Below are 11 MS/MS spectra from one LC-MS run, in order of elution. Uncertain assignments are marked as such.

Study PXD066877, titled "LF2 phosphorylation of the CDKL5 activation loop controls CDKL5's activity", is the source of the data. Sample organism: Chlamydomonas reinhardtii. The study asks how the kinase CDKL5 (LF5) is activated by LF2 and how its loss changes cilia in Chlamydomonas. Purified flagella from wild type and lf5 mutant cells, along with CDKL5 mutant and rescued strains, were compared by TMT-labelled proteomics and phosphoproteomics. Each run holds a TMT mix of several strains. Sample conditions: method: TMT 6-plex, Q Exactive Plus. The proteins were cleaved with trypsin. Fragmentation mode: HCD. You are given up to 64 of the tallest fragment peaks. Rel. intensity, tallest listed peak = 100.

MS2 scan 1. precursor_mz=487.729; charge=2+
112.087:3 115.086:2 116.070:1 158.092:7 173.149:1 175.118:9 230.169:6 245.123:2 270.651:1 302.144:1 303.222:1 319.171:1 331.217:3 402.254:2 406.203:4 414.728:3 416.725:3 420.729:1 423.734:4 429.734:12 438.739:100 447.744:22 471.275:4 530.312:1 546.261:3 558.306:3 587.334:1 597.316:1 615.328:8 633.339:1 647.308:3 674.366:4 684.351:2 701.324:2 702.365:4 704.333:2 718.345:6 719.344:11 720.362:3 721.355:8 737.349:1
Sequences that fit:
#1 [TMT6plex]-TAS[Phospho]SGSR: strong, 95%
Observed mass: 973.443 Da
Residues the ladder does not order: G5-S6
Peak labels: precursor-H3PO4^2 (438.74) | y1 (175.12) | b5-H3PO4 (615.33) | y1-NH3 (158.09) | whole tag (230.17) | b6-H3PO4 (702.37) | y4 (406.20) | b3-H3PO4 (471.28) | y6-H3PO4 (546.26) | b4-H3PO4 (558.31) | b1 (331.22) | imm. R-NH3 (112.09) | b2 (402.25) | y2-NH3 (245.12) | a1 (303.22) | y3-NH3 (302.14) | y3 (319.17)

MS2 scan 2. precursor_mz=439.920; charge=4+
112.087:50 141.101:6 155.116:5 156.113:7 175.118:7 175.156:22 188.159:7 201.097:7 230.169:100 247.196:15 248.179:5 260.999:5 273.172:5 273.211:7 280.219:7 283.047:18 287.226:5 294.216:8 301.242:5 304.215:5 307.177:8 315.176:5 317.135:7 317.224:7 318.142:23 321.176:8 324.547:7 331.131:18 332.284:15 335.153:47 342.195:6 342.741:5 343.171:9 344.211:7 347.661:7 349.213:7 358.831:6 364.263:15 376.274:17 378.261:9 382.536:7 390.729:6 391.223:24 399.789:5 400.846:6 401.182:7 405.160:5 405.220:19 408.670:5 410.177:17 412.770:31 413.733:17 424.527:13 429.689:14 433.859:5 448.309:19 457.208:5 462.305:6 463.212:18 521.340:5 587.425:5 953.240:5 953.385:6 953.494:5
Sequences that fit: unassigned
Observed mass: 1755.651 Da

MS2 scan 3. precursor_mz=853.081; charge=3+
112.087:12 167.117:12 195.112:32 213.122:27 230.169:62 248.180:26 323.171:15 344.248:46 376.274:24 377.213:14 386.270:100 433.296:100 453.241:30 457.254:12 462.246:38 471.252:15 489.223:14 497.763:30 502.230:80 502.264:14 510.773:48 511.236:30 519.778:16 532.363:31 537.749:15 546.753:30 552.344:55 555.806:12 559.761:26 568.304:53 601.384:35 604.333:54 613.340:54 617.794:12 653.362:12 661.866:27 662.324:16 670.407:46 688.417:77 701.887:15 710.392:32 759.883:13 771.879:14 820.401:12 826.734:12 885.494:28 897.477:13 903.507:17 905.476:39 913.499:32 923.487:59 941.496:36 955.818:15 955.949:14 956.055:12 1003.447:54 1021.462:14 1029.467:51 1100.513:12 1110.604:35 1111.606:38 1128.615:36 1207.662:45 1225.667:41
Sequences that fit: none found
Observed mass: 2556.221 Da

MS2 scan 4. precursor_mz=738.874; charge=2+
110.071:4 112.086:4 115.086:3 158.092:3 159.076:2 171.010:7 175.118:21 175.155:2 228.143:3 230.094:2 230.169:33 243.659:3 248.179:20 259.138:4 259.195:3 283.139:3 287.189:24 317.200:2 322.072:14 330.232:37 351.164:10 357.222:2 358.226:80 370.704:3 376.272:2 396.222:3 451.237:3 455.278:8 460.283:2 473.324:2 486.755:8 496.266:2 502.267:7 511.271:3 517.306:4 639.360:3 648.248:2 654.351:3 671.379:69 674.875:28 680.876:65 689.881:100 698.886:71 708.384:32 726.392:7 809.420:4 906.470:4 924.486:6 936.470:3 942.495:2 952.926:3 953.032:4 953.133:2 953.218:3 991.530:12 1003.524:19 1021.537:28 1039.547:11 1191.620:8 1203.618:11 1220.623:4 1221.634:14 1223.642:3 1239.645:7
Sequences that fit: not identified
Observed mass: 1475.733 Da

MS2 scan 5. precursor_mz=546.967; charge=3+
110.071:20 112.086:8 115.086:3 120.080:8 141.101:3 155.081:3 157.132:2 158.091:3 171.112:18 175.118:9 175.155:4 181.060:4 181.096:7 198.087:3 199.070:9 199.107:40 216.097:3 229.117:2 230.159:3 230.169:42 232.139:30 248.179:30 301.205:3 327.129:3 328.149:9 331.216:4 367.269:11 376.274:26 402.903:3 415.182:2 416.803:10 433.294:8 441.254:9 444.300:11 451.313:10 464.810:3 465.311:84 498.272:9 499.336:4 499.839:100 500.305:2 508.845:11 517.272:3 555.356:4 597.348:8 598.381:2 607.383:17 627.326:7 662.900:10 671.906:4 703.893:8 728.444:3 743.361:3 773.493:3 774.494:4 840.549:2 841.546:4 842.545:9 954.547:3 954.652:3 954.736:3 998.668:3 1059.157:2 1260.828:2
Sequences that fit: no reliable match
Observed mass: 1637.879 Da

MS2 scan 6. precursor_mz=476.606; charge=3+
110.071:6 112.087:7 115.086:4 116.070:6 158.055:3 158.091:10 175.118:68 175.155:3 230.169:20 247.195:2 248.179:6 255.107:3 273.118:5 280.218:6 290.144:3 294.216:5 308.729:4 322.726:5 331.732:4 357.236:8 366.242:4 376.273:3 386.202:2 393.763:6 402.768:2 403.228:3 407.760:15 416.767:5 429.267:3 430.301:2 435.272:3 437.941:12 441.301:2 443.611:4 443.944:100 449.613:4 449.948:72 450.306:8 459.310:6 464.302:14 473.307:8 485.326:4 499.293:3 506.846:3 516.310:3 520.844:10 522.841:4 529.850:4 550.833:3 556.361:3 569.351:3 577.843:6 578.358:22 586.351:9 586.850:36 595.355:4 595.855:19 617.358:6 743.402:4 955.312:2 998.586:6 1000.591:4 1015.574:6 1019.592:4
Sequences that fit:
#1 [TMT6plex]-K[TMT6plex]GS[Phospho]TLLDR: strong, 95%
Observed mass: 1426.796 Da
Residues the ladder does not order: none
Peak labels: precursor-H3PO4^3 (443.94) | y1 (175.12) | b7-H3PO4^2 (578.36) | whole tag (230.17) | b4-H3PO4^2 (407.76) | b5-H3PO4^2 (464.30) | y1-NH3 (158.09) | b6-H3PO4^2 (520.84) | b3-H3PO4^2 (357.24) | imm. R-NH3 (112.09) | y5 (617.36) | b2^2 (322.73) | y2-NH3 (273.12) | b1^2 (294.22) | y7-H3PO4 (743.40) | y3 (403.23) | y2 (290.14) | y4 (516.31) | y3-NH3 (386.20)

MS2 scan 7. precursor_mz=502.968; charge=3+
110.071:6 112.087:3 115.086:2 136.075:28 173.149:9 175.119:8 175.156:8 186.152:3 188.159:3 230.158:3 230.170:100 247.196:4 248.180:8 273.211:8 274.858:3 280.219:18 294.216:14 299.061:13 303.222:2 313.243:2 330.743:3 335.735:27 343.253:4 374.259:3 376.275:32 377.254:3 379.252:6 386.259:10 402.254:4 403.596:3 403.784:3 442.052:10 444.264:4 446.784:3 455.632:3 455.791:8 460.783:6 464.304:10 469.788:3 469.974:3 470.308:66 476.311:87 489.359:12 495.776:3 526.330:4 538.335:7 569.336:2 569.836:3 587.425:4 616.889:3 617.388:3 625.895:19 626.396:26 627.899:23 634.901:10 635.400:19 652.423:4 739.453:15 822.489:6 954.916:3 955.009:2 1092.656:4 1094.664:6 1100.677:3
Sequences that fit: unidentified
Observed mass: 1505.882 Da

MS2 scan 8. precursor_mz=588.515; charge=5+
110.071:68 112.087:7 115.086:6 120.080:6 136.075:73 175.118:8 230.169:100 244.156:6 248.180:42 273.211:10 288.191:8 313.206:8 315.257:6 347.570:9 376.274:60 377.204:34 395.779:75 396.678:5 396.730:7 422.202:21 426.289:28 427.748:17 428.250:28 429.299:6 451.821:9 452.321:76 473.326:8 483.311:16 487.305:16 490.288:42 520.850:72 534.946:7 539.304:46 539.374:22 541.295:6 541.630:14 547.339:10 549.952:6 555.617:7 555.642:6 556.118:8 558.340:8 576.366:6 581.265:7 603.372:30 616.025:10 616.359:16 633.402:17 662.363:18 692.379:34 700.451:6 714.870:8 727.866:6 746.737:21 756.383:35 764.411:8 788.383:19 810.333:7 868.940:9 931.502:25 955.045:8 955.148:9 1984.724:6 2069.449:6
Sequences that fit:
#1 [TMT6plex]-M[Oxidation]LIYGGDERPDT[Phospho]PQHIGK[TMT6plex]K[TMT6plex]: strong, 85%
Observed mass: 2937.539 Da
Residues the ladder does not order: Y4-T12, P13-Q14, G17-K18
Peak labels: whole tag (230.17) | y4^2 (452.32) | y3^2 (395.78) | imm. Y (136.08) | y5^2 (520.85) | imm. H (110.07) | y1 (376.27) | b2 (490.29) | b1 (377.20) | b3 (603.37) | b2-CH4SO (426.29) | b7-CH4SO (931.50) | b3-CH4SO (539.37) | b12-H3PO4^2 (788.38) | y7^2 (633.40) | y5^3 (347.57) | imm. R-NH3 (112.09) | y6-NH3^2 (576.37)

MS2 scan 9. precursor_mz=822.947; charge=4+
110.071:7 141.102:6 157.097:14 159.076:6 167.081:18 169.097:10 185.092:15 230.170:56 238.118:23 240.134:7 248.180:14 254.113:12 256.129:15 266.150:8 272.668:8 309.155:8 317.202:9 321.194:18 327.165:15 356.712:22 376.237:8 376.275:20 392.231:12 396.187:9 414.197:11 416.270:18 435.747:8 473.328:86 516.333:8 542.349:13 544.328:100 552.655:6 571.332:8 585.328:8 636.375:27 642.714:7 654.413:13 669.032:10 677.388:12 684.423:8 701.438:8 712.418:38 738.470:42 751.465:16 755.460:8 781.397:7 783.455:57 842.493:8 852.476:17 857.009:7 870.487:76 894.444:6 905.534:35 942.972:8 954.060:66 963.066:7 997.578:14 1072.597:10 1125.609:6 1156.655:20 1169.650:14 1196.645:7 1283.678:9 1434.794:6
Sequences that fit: none found
Observed mass: 3287.759 Da

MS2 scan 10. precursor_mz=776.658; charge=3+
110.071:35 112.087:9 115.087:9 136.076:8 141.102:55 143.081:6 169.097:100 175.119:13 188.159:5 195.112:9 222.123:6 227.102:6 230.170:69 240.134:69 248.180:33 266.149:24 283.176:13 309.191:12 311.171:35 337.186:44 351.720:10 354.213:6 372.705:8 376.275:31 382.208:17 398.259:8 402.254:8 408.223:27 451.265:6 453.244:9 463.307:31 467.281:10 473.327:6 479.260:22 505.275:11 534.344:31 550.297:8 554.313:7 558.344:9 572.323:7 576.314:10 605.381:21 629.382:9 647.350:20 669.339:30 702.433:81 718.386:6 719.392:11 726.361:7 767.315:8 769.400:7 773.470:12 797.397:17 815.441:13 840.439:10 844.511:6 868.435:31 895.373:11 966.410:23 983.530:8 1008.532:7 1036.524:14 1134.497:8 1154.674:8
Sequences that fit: unknown
Observed mass: 2326.952 Da

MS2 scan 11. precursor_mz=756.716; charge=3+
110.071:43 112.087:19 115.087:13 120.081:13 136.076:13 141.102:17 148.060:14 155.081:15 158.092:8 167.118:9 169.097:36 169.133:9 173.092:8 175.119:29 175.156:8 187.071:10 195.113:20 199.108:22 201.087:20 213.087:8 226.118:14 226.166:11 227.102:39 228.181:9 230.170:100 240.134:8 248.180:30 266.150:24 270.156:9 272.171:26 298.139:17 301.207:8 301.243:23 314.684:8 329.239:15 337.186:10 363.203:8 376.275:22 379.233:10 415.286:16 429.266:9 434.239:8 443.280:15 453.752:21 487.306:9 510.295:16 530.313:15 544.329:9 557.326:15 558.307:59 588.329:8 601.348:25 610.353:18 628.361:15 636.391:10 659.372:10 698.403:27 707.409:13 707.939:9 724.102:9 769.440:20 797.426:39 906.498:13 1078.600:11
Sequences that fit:
#1 [TMT6plex]-AQAGAEK[TMT6plex]SASNT[Phospho]T[Phospho]GK[TMT6plex]: very weak, 15%
#2 [TMT6plex]-AQAGAEK[TMT6plex]SAS[Phospho]NT[Phospho]TGK[TMT6plex]: very weak, 10%
#3 [TMT6plex]-AQAGAEK[TMT6plex]SAS[Phospho]NTT[Phospho]GK[TMT6plex]: very weak, 10%
Too few site-determining ions to place the modification firmly.
Observed mass: 2267.126 Da
Peak labels (first sequence): whole tag (230.17) | b8^2 (601.35) | y1 (376.28) | b5-H2O (610.35) | y2-H2O (415.29) | b4 (557.33) | b5 (628.36) | b2 (429.27) | b1 (301.21)